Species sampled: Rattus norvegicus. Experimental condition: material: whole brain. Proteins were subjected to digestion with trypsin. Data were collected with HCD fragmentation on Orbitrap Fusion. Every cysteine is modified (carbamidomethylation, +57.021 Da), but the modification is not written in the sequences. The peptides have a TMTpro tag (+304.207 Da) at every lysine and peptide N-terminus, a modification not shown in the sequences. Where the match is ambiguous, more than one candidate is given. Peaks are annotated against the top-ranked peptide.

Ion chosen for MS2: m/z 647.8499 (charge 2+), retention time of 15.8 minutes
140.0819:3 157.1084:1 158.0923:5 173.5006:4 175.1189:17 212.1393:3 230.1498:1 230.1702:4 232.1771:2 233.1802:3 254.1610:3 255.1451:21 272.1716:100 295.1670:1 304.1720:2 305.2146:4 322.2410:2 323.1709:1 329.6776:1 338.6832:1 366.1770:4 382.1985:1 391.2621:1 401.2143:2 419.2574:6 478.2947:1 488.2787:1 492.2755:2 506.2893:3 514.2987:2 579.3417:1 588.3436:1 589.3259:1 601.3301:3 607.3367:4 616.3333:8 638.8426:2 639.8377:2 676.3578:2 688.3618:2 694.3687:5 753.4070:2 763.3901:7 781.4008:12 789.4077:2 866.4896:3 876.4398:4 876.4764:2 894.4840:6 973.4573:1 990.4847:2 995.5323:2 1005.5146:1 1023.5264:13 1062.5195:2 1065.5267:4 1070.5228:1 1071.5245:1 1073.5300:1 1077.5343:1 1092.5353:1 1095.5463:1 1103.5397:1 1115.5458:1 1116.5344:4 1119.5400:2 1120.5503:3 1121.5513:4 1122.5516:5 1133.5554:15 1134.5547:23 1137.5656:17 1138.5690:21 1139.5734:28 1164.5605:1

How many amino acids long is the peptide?
A total of 9 residues.

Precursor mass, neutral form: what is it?
1293.685 Da, which is the difference m/z − 1.00728 multiplied by 2.

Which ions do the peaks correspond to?
y1	175.1189
y2	272.1716
y3	401.2143
y4	514.2987
y5	601.3301
y6	688.3618
y7	789.4077
y8	876.4398
b1	419.2574
b2	506.2893
b3	607.3367
b4	694.3687
b5	781.4008
b6	894.4840
b7	1023.5264
y1-H2O	157.1084
y1-NH3	158.0923
y2-H2O	254.1610
y2-NH3	255.1451
b2-H2O	488.2787
b3-H2O	589.3259
b4-H2O	676.3578
b5-H2O	763.3901
b6-H2O	876.4764
b7-H2O	1005.5146
a1	391.2621
a2	478.2947
a3	579.3417
a5	753.4070
a6	866.4896
a7	995.5323
p-H2O^2+	638.8426
whole tag	305.2146

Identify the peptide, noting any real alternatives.
NSTSSIEPR
P(correct): 99%

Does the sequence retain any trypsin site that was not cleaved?
None present.

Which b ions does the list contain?
b1, b2, b3, b4, b5, b6 and b7.

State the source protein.
non-specific serine/threonine protein kinase (Map4k4, A0A0G2K7W4), residues 730 to 738.